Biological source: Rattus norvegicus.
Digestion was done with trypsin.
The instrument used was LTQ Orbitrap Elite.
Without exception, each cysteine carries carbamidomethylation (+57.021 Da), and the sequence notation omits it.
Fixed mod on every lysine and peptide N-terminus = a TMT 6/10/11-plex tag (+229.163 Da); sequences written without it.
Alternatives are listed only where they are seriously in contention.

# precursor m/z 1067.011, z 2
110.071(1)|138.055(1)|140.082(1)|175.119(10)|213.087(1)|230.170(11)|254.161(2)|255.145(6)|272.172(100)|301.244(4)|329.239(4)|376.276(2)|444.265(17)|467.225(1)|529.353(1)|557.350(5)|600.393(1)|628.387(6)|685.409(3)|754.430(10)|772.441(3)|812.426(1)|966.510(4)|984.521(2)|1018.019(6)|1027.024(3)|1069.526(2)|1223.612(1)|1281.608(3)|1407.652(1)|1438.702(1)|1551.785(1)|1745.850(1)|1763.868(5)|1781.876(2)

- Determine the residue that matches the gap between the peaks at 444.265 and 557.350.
  Spacing 113.085 -> leucine or isoleucine (L/I), residue mass 113.084.

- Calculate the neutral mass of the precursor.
  A neutral mass of 2132.007 Da follows from (m/z − 1.00728) × 2.

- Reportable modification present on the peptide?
  Yes. Reportable: phosphorylation on S6.

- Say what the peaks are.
  175.119 y1 +R; 272.172 y2 +P; 812.426 y8; 1069.526 y10 +QE; 1281.608 y12 +PD; 329.239 b1 +V; 444.265 b2 +D; 557.350 b3 +L; 628.387 b4 +A; 685.409 b5 +G; 254.161 y2-H2O; 255.145 y2-NH3; 467.225 y4-NH3; 1407.652 y14-H3PO4; 754.430 b6-H3PO4; 966.510 b8-H3PO4; 1223.612 b10-H3PO4; 1438.702 b13-H3PO4; 1551.785 b14-H3PO4; 1763.868 b16-H3PO4; 301.244 a1; 529.353 a3; 600.393 a4; 1018.019 p-H3PO4²⁺; 213.087 int PD; 230.170 whole tag

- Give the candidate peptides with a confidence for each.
  VDLAGS(+79.97)PDQEASGLPDPR (high, 99%)

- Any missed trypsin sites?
  Missed sites: 0.

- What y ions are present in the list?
  y1, y2, y8, y10 and y12.

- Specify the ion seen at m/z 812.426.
  The peak at m/z 812.426 is assigned to y8, which represents the last 8 residues (ASGLPDPR), charge 1+.

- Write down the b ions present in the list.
  b1, b2, b3, b4 and b5.